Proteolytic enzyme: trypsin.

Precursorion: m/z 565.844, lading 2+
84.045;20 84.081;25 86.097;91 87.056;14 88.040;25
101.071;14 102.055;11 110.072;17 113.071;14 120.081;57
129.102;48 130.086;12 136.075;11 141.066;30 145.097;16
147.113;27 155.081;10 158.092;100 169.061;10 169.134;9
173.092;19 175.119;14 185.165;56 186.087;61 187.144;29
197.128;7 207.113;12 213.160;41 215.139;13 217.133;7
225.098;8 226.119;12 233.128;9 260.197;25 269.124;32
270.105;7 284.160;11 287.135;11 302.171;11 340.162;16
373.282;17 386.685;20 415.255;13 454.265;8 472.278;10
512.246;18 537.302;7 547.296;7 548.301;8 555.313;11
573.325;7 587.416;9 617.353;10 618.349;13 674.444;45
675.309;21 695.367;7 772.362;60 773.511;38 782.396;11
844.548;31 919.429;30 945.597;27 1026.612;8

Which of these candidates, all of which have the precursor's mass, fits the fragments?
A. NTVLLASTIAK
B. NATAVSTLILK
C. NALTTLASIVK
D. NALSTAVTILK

The peptide is NATAVSTLILK (B). b and y ions matched: 1 for A, 10 for B, 3 for C and 5 for D.

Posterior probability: 99%
Ions assigned: 84.081 -> Imm-K-NH3; 86.097 -> Imm-L/I; 87.056 -> a1+; 129.102 -> y1-H2O+; 130.086 -> y1-NH3+; 145.097 -> internal AT-CO; 147.113 -> y1+; 155.081 -> internal AT-H2O; 158.092 -> a2+; 169.061 -> b2-NH3+; 173.092 -> internal AT; 186.087 -> b2+; 187.144 -> internal TL-CO; 197.128 -> internal TL-H2O; 215.139 -> internal TL; 260.197 -> y2+; 269.124 -> b3-H2O+; 270.105 -> b3-NH3+; 284.160 -> internal STL-H2O; 287.135 -> b3+; 302.171 -> internal STL; 340.162 -> b4-H2O+; 373.282 -> y3+; 415.255 -> internal STLI; 587.416 -> y5+; 674.444 -> y6+; 773.511 -> y7+; 844.548 -> y8+; 945.597 -> y9+